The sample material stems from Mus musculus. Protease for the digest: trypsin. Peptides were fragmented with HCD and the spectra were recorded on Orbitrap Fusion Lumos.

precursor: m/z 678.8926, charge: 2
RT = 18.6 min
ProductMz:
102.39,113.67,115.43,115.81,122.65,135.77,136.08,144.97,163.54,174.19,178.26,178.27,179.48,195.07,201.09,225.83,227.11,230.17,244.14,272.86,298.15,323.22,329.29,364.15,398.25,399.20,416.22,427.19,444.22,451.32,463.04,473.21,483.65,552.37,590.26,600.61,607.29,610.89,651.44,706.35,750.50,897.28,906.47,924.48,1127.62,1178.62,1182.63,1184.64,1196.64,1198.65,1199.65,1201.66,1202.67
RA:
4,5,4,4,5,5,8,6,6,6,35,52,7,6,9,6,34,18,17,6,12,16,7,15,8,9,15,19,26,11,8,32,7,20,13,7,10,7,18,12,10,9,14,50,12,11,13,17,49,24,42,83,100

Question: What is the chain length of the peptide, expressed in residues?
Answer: 9 residues.

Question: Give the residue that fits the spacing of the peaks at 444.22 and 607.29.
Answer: The gap comes to 163.07. The residue that fits is tyrosine (Y), residue mass 163.06.

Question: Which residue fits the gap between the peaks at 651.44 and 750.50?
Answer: Observed difference: 99.06. Matching residue: valine (V). Residue mass: 99.07.

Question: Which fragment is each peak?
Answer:
451.32  y1 +K(+304.21)
552.37  y2 +T
651.44  y3 +V
750.50  y4 +V
244.14  b2 +SR
444.22  b4 +AE
607.29  b5 +Y
706.35  b6 +V
906.47  b8 +VT
227.11  b2-17
298.15  b3-17
427.19  b4-17
590.26  b5-17
416.22  a4
364.15  internal AEY
136.08  immonium Y

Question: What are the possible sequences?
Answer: SRAEYVVTK(+304.21)
Confidence: 0.99

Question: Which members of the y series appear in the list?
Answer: y1, y2, y3 and y4.